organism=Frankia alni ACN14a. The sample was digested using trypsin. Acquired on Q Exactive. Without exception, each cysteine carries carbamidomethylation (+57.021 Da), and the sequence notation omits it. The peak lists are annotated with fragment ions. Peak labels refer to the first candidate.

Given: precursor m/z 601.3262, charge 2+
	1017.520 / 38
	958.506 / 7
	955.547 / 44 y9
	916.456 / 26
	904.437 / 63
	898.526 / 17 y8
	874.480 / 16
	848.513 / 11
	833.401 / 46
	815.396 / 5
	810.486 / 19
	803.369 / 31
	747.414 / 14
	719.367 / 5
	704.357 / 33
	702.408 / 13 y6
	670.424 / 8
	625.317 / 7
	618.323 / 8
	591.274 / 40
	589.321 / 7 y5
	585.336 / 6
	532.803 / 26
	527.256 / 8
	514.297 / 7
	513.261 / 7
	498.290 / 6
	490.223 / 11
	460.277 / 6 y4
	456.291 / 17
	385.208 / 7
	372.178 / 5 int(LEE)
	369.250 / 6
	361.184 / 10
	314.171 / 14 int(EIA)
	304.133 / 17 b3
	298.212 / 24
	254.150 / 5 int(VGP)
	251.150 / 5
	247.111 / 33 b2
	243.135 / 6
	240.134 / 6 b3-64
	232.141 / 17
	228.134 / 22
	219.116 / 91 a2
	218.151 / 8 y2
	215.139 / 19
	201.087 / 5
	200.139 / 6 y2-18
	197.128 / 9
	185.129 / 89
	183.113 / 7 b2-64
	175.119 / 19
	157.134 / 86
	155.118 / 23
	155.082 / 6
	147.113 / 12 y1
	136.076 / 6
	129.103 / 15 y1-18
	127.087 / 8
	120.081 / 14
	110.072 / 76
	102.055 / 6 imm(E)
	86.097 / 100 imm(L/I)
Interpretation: M(ox)VGPVLEEIAK
Confidence in the match: good
Calculated monoisotopic mass: 1200.6424 Da
Precursor error: -3.8 ppm
Cleavages seen: 7 of 10
From protein: Thioredoxin (trxA, Q0RAP5)
Protein positions: 37-47
Organism: Frankia alni
Order taken from the database: M1-V2, P4-V5, E8-I9
Likely interfering peptide: AILAEITEEGR (2+), giving 175.119 is y1; 185.129 is b2; 232.141 is y2; 298.212 is b3; 361.184 is y3; 369.250 is b4; 490.223 is y4; 498.290 is b5; 591.274 is y5; 704.357 is y6; 833.401 is y7; 904.437 is y8; 1017.520 is y9